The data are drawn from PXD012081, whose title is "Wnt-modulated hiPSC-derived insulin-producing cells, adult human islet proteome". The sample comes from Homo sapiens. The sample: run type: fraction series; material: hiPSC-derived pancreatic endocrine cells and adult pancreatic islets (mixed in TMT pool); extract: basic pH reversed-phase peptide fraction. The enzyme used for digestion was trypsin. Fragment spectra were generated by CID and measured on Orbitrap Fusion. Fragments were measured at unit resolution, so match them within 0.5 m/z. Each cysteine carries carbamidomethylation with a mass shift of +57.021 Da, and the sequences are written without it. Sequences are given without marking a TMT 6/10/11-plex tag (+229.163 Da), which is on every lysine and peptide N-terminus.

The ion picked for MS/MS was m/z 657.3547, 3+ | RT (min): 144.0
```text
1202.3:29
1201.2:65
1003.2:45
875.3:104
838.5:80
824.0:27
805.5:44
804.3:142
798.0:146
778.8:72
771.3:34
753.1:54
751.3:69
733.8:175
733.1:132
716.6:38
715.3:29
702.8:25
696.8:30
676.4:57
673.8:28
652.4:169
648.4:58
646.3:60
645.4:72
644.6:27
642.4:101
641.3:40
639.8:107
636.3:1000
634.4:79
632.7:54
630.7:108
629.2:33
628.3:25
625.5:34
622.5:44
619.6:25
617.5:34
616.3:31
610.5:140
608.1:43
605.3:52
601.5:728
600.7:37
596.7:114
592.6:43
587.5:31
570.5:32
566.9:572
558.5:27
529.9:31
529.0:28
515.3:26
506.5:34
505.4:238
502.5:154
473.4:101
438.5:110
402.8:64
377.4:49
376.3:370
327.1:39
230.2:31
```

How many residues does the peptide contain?
Residues: 13.

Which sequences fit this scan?
MMLAQAQESVFEK
Reliability: secure

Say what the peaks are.
b9-H2O^2 (601.5), b8^2 (566.9), y1 (376.3), y2 (505.4), b11^2 (733.8), y3 (652.4), b7^2 (502.5), b12^2 (798.0), b5 (804.3), b9^2 (610.5), b6^2 (438.5), b6 (875.3), y5 (838.5), y3-H2O (634.4), b4 (676.4), b3 (605.3), y1 M+1 (377.4), y2 M+1 (506.5)